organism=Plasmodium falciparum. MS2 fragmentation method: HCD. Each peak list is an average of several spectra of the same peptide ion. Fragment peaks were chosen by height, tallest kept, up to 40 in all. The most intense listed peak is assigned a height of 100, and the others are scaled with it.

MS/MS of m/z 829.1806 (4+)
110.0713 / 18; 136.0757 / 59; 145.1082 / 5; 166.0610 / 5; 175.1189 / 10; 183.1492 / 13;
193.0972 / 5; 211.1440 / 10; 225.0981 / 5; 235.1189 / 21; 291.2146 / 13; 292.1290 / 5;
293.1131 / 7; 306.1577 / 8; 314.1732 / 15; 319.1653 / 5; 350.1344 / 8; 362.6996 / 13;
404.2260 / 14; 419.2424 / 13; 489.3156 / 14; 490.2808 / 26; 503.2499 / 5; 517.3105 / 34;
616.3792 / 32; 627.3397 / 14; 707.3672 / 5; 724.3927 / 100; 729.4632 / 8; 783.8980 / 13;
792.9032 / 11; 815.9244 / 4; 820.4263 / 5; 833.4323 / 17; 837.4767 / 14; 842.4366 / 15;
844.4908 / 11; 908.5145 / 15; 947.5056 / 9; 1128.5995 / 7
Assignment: (itraq4)-TTGIVLDSGDGVSHTVPIYEGYALPHAIMR 99%
Modified residues: an iTRAQ 4-plex tag on the N-terminus
Molecular formula: C145[13C]3H233N38[15N]O45S
Monoisotopic mass: 3312.6934 Da
Explained intensity: 95%
Fragment ions:
immonium H 110.0713
immonium Y 136.0757
whole tag 145.1082
y1 175.1189
int. PI-CO 183.1492
int. PI 211.1440
int. SH 225.0981
int. PH 235.1189
int. GYA 292.1290
int. YE 293.1131
y2 306.1577
y5++ 314.1732
int. YEG 350.1344
y6++ 362.6996
b3 404.2260
y3 419.2424
a4 489.3156
y4 490.2808
int. PIYE 503.2499
b4 517.3105
b5 616.3792
y5 627.3397
y6-NH3 707.3672
y6 724.3927
b6 729.4632
b15-H2O++ 783.8980
b15++ 792.9032
y14++ 815.9244
b16-H2O++ 833.4323
y7 837.4767
b16++ 842.4366
b7 844.4908
y8 908.5145
b18++ 947.5056
y10 1128.5995